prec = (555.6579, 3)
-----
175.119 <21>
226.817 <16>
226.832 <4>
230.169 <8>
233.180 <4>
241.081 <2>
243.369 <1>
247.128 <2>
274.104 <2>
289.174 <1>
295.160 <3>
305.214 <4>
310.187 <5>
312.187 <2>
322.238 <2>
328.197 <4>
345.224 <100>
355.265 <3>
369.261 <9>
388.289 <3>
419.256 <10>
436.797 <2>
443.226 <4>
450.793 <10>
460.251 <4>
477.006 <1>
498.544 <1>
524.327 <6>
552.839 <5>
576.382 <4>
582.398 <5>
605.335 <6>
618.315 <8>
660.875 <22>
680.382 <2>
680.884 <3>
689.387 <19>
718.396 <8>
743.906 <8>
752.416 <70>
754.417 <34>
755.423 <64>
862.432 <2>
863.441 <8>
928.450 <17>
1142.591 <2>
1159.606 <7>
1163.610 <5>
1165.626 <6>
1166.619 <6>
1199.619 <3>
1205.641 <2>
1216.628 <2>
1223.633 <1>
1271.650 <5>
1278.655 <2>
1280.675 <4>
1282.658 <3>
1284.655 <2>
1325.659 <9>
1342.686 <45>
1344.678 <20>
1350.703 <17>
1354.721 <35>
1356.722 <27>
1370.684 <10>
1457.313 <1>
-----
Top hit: [TMTpro]-K[TMTpro]YFGTDGIR
Estimated probability: 0.99
Elemental formula: C64[13C]14H123N15[15N]4O20
Error: -1.4 ppm
Explained intensity: 33%
Observed mass: 1663.952 Da
Marked peaks:
175.119 y1 +R
345.224 y3 +GI
460.251 y4 +D
618.315 y6 +GT
928.450 y8 +YF
369.261 b1++ +[TMTpro]-K[TMTpro]
450.793 b2++ +Y
524.327 b3++ +F
552.839 b4++ +G
660.875 b6++ +TD
689.387 b7++ +G
328.197 y3-NH3
443.226 y4-NH3
680.382 b7-H2O++
274.104 int. GTD
305.214 tag ion
680.884 b7-H2O++ iso1

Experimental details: Protein digestion was performed with trypsin. The instrument in this experiment was Orbitrap Fusion Lumos.